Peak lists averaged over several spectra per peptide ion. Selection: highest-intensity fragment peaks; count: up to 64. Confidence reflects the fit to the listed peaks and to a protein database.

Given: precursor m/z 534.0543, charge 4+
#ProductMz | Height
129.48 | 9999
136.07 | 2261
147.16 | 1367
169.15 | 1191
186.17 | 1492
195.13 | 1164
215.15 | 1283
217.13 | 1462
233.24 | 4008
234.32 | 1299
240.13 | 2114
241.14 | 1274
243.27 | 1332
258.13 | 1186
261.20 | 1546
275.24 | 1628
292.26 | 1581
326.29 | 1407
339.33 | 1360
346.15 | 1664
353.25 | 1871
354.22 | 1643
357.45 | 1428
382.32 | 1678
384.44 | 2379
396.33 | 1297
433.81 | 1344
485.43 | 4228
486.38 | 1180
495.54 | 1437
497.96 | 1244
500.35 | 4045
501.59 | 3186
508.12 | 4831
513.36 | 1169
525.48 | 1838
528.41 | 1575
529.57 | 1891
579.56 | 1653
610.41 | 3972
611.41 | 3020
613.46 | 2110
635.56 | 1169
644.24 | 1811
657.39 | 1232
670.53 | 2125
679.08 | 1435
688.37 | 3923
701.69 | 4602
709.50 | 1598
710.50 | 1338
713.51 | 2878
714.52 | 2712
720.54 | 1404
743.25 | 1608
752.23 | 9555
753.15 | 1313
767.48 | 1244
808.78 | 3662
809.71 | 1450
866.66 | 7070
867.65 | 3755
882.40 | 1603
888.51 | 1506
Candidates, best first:
1. QEIFLTDEYKPVGKPIKK | almost certain, 99%
Modifications: none
Calculated monoisotopic mass: 2132.1881 Da
Share of listed intensity explained: 40%
Backbone bonds with an ion: 14 of 17
Stretches of unproven order: Q1-E2, P11-V12, P15-I16
Assignments: 147.16 y1+ +K, 275.24 y2+ +K, 485.43 y4+ +PI, 613.46 y5+ +K, 670.53 y6+ +G, 866.66 y8+ +PV, 497.96 y9++ +K, 579.56 y10++ +Y, 644.24 y11++ +E, 701.69 y12++ +D, 752.23 y13++ +T, 808.78 y14++ +L, 882.40 y15++ +F, 258.13 b2+ +QE, 240.13 b2-H2O+, 353.25 b3-H2O+, 500.35 b4-H2O+, 136.07 imm Y, 486.38 y4+ iso1, 867.65 y8+ iso1

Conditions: Taxon: Zea mays. The experiment used HCD for fragmentation. MS2 resolution: low (0.5 m/z tolerance).